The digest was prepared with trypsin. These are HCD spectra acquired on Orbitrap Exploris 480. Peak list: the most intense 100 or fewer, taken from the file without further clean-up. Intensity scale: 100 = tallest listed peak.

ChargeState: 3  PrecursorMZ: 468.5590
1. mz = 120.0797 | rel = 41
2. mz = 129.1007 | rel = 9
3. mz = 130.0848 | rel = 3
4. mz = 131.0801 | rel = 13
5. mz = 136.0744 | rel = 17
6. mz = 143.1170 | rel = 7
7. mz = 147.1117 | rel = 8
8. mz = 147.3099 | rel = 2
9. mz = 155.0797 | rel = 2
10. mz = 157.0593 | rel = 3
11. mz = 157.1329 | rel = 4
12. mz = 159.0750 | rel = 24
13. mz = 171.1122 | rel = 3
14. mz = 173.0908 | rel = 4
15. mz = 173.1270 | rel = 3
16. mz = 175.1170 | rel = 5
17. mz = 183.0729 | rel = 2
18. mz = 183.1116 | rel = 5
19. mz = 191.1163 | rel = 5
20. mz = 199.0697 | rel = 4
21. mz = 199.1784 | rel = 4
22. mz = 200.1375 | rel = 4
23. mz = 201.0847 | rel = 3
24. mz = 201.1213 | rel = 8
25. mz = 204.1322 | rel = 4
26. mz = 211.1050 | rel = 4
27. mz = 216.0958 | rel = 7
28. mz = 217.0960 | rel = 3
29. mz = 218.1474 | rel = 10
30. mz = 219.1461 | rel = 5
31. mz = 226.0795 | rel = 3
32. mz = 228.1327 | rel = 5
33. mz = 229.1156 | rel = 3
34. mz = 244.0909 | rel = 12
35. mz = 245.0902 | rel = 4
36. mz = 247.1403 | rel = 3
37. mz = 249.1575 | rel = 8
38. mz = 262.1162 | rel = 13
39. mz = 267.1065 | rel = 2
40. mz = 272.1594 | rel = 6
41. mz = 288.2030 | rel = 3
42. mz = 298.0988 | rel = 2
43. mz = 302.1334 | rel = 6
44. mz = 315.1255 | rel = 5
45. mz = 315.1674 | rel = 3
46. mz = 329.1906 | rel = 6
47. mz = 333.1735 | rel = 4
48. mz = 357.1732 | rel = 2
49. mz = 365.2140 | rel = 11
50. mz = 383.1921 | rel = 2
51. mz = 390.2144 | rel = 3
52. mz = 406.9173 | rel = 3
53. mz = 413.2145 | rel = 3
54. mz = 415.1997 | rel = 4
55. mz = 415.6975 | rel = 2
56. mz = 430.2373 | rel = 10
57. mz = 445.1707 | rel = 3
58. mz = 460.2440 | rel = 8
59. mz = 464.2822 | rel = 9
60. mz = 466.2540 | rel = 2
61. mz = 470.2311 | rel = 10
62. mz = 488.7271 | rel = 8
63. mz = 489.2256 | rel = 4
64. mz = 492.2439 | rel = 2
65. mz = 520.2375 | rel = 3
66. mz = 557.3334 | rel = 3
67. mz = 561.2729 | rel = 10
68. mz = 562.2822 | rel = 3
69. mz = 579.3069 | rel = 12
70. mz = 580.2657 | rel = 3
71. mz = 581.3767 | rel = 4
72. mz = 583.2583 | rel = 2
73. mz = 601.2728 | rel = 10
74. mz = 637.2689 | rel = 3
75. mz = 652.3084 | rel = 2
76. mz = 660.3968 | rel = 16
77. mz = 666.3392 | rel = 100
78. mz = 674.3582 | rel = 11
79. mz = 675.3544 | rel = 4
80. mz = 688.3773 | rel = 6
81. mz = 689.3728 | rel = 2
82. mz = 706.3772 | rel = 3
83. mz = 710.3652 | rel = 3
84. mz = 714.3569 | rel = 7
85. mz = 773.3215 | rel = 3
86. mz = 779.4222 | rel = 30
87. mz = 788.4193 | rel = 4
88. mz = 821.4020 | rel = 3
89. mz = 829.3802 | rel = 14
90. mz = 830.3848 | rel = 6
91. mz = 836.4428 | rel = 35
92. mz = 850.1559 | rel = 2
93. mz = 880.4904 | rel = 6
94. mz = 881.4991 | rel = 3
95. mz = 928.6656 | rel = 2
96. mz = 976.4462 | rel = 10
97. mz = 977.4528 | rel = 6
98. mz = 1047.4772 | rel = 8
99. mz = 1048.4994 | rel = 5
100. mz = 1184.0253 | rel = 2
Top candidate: INEAFDLMHEGK
Estimated confidence: secure
Mods: none
Formula: C61H94N16O20S
Monoisotopic mass: 1402.6551 Da
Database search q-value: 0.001
Neutral mass: 1402.655 Da
Specificity: one end was not made by the enzyme
Residues whose order the peaks leave open: I1-N2
Fragment annotation: 120.08 (imm F); 829.38 (y7); 976.45 (y8); 470.23 (y4); 601.27 (y5); 129.10 (y1-H2O); 1047.48 (y9); 147.11 (y1); 488.73 (y8^2); 714.36 (y6); 830.38 (y7 13C); 977.45 (y8 13C); 228.13 (b2); 315.13 (int. NEA); 333.17 (y3); 200.14 (a2); 204.13 (y2); 489.23 (y8^2 13C); 211.11 (b2-NH3); 637.27 (y11-NH3^2); 315.17 (y3-H2O); 130.08 (y1-NH3); 583.26 (y5-H2O); 357.17 (b3)